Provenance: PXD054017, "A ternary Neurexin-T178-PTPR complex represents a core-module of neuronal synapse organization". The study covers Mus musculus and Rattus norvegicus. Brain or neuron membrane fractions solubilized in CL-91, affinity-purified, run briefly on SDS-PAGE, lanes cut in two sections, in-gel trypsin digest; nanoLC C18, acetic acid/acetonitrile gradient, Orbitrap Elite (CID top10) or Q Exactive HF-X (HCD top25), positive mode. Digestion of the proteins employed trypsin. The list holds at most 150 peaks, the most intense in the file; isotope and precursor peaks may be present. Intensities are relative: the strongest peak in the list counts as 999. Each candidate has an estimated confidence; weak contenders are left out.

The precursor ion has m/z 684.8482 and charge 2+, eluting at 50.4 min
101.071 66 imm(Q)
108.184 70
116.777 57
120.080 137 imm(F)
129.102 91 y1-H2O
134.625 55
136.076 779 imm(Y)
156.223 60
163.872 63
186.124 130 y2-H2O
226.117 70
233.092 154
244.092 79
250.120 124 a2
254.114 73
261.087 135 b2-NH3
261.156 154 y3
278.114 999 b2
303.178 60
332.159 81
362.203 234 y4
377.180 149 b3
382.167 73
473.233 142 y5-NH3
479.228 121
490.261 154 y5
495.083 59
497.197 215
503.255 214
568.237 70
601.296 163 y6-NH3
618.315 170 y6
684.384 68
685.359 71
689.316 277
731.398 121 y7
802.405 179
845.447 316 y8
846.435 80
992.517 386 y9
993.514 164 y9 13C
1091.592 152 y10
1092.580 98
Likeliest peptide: YNVFNLQQTGGK (0.99)
Modified residues: none
Formula: C61H93N17O19
Backbone bonds with an ion: 8 of 11
Precursor neutral mass: 1367.682 Da
Stretches of unproven order: Y1-N2, G10-K12